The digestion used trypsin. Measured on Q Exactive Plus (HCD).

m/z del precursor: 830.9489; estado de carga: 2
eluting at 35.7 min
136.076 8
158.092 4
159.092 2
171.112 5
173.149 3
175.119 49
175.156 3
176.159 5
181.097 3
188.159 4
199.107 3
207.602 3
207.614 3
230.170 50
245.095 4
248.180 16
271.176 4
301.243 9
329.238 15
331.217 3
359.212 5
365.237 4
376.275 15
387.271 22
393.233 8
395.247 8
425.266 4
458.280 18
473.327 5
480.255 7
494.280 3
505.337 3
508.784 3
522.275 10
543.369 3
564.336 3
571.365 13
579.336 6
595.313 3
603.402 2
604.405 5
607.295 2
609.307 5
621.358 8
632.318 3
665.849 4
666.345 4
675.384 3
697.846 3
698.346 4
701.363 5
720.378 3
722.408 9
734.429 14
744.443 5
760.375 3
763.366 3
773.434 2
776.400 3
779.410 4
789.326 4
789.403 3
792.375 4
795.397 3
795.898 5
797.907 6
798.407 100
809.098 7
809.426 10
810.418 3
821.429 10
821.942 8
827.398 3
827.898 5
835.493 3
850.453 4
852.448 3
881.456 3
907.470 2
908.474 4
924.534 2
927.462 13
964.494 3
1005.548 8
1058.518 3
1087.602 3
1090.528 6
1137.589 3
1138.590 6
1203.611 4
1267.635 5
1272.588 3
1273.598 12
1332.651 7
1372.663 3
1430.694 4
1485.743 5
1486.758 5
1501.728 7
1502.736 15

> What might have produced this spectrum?
(+229.16)-VEIYPNAALGNDR
Estimated confidence: 99%

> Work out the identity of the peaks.
136.076	immonium Y
158.092	y1-17
175.119	y1
230.170	tag ion
301.243	a1
329.238	b1
458.280	b2
543.369	a3
571.365	b3
734.429	b4
821.942	precursor-18^2
927.462	y9
1087.602	b8
1090.528	y10
1203.611	y11
1332.651	y12
Another precursor seems to contribute: (+229.16)-YESGLAGYSDVIR [z=2] - y3 387.271, b2 522.275, b3 609.307, b5 779.410, b6 850.453, b7 907.470, y11 1137.589, b10 1272.588